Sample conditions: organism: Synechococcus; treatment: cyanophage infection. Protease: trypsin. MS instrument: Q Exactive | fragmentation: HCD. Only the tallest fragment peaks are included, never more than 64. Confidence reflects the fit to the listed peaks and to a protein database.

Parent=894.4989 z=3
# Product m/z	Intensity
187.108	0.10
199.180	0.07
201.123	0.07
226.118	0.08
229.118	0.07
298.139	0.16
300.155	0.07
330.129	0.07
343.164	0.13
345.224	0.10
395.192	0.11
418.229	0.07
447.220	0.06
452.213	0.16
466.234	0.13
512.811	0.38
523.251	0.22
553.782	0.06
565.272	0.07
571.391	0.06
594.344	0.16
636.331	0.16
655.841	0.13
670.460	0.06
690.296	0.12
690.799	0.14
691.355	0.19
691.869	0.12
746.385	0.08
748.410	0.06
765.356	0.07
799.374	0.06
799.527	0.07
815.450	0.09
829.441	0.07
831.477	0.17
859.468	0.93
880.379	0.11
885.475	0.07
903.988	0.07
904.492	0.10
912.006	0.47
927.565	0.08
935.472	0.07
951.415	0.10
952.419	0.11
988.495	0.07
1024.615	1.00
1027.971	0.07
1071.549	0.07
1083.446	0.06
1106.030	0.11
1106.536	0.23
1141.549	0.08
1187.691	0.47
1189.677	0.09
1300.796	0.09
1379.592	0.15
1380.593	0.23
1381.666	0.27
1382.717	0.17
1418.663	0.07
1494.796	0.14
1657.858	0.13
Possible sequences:
- DRYPLTIPPAEGAIYPQEVLLAVR (90%)
PTMs: none
Molecular formula: C124H197N31O35
Mass error: +6.0 ppm
Explained intensity: 52%
Cleavages seen: 10 of 23
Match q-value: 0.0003
Neutral mass: 2680.475 Da
Residues whose order the peaks leave open: D1-T6, P8-G12, Q17-E18, A22-R24
Fragment ions: 201.12: int EV-CO, 226.12: int PQ, 229.12: int EV, 298.14: int PAE, 345.22: y3, 395.19: int PPAE, 452.21: int PPAEG, 512.81: y9++, 523.25: int PPAEGA, 571.39: y5, 594.34: y10++, 655.84: b12++, 670.46: y6, 691.36: b13++, 746.39: b6, 829.44: b15++, 831.48: a7, 859.47: b7, 912.01: y17++, 927.57: y8, 1024.62: y9, 1494.80: b14, 1657.86: b15